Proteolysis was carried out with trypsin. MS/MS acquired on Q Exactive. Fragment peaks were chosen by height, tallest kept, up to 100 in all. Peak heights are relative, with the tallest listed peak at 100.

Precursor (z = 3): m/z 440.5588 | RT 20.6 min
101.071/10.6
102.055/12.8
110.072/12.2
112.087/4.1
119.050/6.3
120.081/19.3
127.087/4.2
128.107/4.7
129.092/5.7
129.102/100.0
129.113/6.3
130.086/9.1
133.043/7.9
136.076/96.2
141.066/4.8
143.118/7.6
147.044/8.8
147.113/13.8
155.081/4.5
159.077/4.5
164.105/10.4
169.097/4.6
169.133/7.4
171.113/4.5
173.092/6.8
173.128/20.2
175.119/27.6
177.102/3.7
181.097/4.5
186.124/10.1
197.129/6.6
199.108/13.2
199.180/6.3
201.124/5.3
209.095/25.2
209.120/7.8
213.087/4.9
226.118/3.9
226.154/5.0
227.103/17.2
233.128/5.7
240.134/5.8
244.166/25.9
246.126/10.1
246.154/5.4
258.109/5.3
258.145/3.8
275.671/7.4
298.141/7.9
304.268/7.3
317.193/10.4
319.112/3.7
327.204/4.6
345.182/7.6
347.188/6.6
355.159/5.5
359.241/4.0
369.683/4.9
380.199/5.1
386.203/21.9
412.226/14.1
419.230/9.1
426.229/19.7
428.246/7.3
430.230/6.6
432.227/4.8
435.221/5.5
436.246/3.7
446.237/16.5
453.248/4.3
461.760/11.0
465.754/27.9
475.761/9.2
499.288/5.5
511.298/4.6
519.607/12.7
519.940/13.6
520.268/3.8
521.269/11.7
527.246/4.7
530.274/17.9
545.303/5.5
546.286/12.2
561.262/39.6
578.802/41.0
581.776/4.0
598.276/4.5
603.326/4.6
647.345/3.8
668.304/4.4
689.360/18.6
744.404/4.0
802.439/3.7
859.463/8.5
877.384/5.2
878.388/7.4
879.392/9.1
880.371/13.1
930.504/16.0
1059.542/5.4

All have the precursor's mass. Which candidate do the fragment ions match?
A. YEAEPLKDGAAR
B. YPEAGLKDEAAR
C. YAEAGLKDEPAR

Result: B, YPEAGLKDEAAR. Matched b and y ions stand at 4 for A, 15 for B and 3 for C.

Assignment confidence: very high, 99%
Marked peaks: 102.055: immonium E; 112.087: immonium R-NH3; 129.113: immonium R; 136.076: immonium Y; 175.119: y1; 233.128: a2; 246.154: y2; 258.109: internal-EAG; 298.141: internal-PEA; 317.193: y3; 345.182: y6^2+; 355.159: internal-PEAG; 386.203: y11^3+; 430.230: y8^2+; 446.237: y4; 465.754: y9^2+; 521.269: y10-H2O^2+; 530.274: y10^2+; 561.262: y5; 578.802: y11^2+; 689.360: y6; 802.439: y7; 859.463: y8; 930.504: y9; 1059.542: y10